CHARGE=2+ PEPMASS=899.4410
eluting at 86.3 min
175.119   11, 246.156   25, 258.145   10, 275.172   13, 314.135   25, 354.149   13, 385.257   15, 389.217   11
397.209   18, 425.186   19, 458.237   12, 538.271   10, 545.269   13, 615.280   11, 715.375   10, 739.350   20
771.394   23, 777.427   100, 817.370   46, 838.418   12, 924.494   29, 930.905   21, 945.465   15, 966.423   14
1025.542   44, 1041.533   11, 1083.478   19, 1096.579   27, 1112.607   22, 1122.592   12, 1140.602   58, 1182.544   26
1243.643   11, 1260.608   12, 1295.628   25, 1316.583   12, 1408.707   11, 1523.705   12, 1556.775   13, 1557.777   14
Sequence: C[Pyro-carbamidomethyl]IPALDSLKPSNEDQK
Posterior probability: 0.40
Peaks accounted for:
275.172 → y2
817.370 → y7
945.465 → y8
1260.608 → y11
771.394 → y14++
354.149 → b3
425.186 → b4
538.271 → b5
1523.705 → b14
258.145 → y2-NH3
615.280 → y5-H2O
397.209 → PALD internal

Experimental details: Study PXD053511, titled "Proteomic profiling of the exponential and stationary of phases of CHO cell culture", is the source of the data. This one is from Cricetulus griseus. The sample: strain: CHO-K1GS (non-antibody producing); material: cell pellet; medium: CD FortiCHO with 4 mM L-glutamine; treatment: cycloheximide before harvest; dose: 100 µg/ml for 5 min; time: 96 h (exponential phase). Enzymatic digestion was performed using trypsin. MS instrument: Orbitrap Eclipse | fragmentation: HCD.